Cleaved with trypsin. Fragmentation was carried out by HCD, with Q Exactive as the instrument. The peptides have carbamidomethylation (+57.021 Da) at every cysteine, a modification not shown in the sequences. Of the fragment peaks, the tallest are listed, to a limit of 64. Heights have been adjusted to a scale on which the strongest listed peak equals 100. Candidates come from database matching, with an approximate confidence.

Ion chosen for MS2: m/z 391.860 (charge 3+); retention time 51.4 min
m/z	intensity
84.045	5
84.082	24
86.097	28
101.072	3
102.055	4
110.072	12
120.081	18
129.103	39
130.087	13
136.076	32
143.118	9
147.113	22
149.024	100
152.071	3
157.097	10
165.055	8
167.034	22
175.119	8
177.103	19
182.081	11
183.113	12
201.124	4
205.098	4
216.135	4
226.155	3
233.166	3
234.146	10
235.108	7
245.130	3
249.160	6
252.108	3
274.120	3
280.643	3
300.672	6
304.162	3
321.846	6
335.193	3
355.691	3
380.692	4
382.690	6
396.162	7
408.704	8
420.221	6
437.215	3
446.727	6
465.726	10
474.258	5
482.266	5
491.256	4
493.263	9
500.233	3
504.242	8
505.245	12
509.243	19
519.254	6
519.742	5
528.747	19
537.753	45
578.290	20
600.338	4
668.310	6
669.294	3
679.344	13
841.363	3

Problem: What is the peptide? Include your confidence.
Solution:
1) VGSGGHWSATSK (confident, 99%)

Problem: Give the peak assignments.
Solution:
147.11: y1
234.15: y2
335.19: y3
493.26: y5
679.34: y6
408.70: y7 2+
437.22: y8 2+
465.73: y9 2+
509.24: y10 2+
537.75: y11 2+
157.10: b2
130.09: y1-NH3
500.23: y10-H2O 2+
528.75: y11-H2O 2+
129.10: a2
216.14: a3
252.11: internal GGH
84.08: immonium K-NH3
110.07: immonium H

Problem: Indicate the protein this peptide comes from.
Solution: Phosphatidylethanolamine N-methyltransferase (CHO2, P05374), residues 708 to 719.

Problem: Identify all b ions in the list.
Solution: b2.

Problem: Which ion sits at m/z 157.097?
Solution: The ion observed at m/z 157.097 is b2. It represents the first 2 residues (VG), charge 1+.